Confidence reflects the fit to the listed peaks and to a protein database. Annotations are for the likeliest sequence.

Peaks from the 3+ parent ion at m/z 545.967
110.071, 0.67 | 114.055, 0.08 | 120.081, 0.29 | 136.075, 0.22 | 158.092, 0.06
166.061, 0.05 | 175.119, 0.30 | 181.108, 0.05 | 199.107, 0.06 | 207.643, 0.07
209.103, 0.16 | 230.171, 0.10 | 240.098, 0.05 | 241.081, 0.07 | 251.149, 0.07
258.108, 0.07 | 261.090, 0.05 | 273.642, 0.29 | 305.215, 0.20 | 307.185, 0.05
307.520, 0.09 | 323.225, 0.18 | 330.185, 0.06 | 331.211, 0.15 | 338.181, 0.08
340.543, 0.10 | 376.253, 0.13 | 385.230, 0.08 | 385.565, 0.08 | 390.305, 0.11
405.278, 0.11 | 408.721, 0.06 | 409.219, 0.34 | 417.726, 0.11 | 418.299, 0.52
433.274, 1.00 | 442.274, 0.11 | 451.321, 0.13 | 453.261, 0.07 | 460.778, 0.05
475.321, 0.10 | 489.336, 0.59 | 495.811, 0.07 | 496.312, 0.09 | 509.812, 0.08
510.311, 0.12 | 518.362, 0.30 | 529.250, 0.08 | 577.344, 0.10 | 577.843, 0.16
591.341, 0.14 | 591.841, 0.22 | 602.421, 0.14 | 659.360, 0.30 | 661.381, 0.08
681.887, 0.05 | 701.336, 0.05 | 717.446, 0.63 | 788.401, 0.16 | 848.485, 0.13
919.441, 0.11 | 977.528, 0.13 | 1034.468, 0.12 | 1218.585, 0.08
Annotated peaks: 110.071 (immonium H), 136.075 (immonium Y), 158.092 (y1-NH3), 175.119 (y1), 181.108 (int. HA-CO), 209.103 (int. HA), 251.149 (int. IH), 261.090 (int. ME), 273.642 (y4++), 305.215 (intact tag), 330.185 (y5++), 338.181 (y2), 390.305 (a1), 409.219 (y3), 418.299 (b1), 489.336 (b2), 529.250 (y4-NH3), 602.421 (b3), 659.360 (y5), 717.446 (b4), 788.401 (y6), 848.485 (b5), 919.441 (y7), 977.528 (b6), 1034.468 (y8), 1218.585 (y10)
Plausible peptides:
- (tmtpro)-LALDMEIHAYR [0.99]
Chemical formula: C67[13C]7H119N17[15N]2O20S | Theoretical neutral mass: 1634.8775 Da | Intensity explained: 54% | Bond coverage: 10 of 10 | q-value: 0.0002 | Species: Homo sapiens | Order not shown by the fragments: none

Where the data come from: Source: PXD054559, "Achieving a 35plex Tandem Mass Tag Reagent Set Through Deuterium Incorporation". organism=Homo sapiens. Experimental condition: material: cells. Peptides were produced with trypsin as the protease. For these spectra the fragmentation method was HCD.